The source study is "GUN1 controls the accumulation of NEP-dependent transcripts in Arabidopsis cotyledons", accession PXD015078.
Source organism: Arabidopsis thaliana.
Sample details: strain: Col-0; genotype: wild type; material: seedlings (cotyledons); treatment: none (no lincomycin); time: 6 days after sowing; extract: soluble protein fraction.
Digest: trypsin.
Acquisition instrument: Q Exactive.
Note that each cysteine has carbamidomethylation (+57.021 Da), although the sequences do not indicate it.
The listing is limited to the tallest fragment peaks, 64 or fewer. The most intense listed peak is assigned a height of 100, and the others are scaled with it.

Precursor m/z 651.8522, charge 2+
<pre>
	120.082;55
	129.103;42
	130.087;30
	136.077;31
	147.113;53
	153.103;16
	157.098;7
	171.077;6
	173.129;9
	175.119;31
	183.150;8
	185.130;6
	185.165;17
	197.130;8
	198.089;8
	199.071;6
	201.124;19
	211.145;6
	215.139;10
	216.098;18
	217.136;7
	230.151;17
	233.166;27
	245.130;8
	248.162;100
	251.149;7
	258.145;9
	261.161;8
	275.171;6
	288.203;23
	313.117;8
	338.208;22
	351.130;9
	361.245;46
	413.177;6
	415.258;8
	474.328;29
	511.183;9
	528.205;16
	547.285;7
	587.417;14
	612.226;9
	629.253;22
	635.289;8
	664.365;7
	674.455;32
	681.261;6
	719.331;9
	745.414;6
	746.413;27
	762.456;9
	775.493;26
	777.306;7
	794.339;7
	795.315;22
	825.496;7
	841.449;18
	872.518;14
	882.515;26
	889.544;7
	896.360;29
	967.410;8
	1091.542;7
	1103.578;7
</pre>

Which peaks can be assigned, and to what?
y(2)	248.16
y(1)	147.11
y(3)	361.25
y(1)-H2O	129.10
y(6)	674.46
y(1)-NH3	130.09
y(4)	474.33
y(7)	775.49
b(6)	629.25
SL internal	201.12
TN internal	216.10
y(2)-H2O	230.15
b(5)	528.21
y(5)	587.42
y(8)-NH3	872.52
IT internal	215.14
SL-CO internal	173.13
b(5)-NH3	511.18
b(6)-NH3	612.23
TN-H2O internal	198.09
IT-H2O internal	197.13
TSLL internal	415.26
y(8)	889.54
b(2)	199.07
a(2)	171.08

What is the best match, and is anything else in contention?
1) (pyro)-QSTNNTSLLITK - 99%

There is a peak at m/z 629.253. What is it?
Peak m/z 629.253 -> b(6): the first 6 residues (QSTNNT), charge 1+.

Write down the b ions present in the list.
b2, b5 and b6.

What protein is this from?
Pyruvate dehydrogenase E1 component subunit alpha-3, chloroplastic (PDH-E1 ALPHA, O24457), residues 70 to 81 (other genes whose proteins hold it: 2).